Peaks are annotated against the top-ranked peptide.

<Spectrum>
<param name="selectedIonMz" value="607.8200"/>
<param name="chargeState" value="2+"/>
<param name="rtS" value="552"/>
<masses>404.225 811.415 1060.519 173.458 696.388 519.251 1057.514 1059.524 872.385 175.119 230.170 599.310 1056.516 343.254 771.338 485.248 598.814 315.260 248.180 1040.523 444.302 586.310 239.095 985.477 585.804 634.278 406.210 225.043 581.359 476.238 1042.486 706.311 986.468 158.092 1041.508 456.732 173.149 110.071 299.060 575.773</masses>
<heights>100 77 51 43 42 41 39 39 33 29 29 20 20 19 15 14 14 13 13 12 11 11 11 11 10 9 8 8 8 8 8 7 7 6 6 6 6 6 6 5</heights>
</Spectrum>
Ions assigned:
Imm-H	110.071
y1-NH3	158.092
y1	175.119
cleaved tag	230.170
a1	315.260
b1	343.254
y4	404.225
b5 2+	406.210
b2	444.302
b6 2+	456.732
b7-H2O 2+	476.238
b7 2+	485.248
y5	519.251
b3	581.359
precursor-H2O 2+	598.814
precursor-NH3 2+	599.310
y6	634.278
b4	696.388
y7	771.338
b5	811.415
y8	872.385
b8	1040.523
Best candidate: [+229.1629]-LTHDDTGAR (prob. 0.99)
Chemical formula: C47[13C]4H84N15[15N]O18; Calculated mass: 1213.6254 Da; Matched intensity: 63%; Protein match: Presequence protease, mitochondrial (PITRM1, Q5JRX3); Organism: Homo sapiens; Measured neutral mass: 1213.625 Da

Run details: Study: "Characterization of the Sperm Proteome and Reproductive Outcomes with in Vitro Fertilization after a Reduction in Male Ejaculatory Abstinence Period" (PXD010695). Organism of origin: Homo sapiens. Digestion: trypsin. Instrument: Orbitrap Fusion (fragmentation by HCD).